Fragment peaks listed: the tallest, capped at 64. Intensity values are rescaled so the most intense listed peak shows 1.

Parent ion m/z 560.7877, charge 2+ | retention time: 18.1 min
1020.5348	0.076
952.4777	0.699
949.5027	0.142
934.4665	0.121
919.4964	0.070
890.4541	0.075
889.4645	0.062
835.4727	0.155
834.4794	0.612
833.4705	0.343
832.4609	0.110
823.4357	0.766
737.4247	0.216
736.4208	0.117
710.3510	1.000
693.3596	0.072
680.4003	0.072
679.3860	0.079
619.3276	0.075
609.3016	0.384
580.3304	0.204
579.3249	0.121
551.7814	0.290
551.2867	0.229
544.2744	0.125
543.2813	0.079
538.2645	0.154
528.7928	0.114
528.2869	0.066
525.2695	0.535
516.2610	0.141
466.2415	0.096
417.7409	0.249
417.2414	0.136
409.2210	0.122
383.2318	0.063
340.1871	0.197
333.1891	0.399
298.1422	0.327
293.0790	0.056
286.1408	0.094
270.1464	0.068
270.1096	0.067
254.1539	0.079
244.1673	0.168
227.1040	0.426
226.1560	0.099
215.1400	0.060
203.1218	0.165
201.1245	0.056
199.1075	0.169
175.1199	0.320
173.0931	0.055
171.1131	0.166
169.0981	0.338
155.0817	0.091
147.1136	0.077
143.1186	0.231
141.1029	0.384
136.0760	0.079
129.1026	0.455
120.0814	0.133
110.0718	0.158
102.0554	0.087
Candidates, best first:
1) APELTAEYAR	99%
Calculated mass: 1119.5560 Da | Error: +4.3 ppm | Matched intensity: 53% | Bonds covered: 8 of 9 | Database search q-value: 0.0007 | Protein: N5-carboxyaminoimidazole ribonucleotide mutase (purE, A0A1M6IVV6) | Protein positions: 43-52 | Measured neutral mass: 1119.561 Da | Stretches of unproven order: Y8-A9
Peaks accounted for:
y(6) 710.3510
y(7) 823.4357
y(8) 952.4777
y(9)(2+) 525.2695
int PE 227.1040
a(2) 141.1029
y(5) 609.3016
b(2) 169.0981
b(3) 298.1422
y(1) 175.1199
prec-18(2+) 551.7814
int PEL 340.1871
int PE-28 199.1075
y(4) 538.2645
y(9)-18(2+) 516.2610
y(3) 409.2210
y(8)-18 934.4665
int TA-18 155.0817
imm E 102.0554
imm Y 136.0760
a(3) 270.1464
int LT 215.1400
int TA 173.0931

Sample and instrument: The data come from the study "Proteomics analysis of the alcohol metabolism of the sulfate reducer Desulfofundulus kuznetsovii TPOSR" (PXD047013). Sample source (organism): Desulfofundulus sp. TPOSR. Digest: trypsin. Run on Orbitrap Exploris 480, fragmented with HCD.